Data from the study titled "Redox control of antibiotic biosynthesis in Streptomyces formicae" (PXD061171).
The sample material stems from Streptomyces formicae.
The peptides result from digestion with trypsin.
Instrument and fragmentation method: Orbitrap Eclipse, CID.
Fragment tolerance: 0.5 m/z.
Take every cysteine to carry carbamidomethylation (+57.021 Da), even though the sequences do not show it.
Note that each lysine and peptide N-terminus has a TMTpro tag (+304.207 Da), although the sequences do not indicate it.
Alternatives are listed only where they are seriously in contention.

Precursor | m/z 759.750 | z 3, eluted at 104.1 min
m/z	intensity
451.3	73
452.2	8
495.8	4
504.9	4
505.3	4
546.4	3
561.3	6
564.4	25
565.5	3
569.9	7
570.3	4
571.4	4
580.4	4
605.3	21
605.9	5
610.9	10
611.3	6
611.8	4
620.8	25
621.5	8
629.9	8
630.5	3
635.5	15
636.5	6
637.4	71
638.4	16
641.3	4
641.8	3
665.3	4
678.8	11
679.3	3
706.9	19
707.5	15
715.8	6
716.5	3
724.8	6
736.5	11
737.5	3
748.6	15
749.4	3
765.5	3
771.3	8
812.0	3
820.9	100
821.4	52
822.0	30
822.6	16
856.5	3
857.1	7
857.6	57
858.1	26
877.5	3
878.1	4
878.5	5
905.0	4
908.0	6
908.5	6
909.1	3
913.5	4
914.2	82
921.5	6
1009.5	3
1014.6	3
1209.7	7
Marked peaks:
- 451.3: y1
- 452.2: y1 iso1
- 605.3: b9++
- 637.4: y2
- 638.4: y2 iso1
- 678.8: b10++
- 707.5: b11++
- 736.5: y3
- 737.5: y3 iso1
- 765.5: b5
- 820.9: b13++
- 914.2: b14++
- 921.5: y5
- 1009.5: b7
- 1209.7: b9
Best match: QAGFGLMEAFGQVWK (0.99)
Mods: only the fixed ones | Measured neutral mass: 2276.228 Da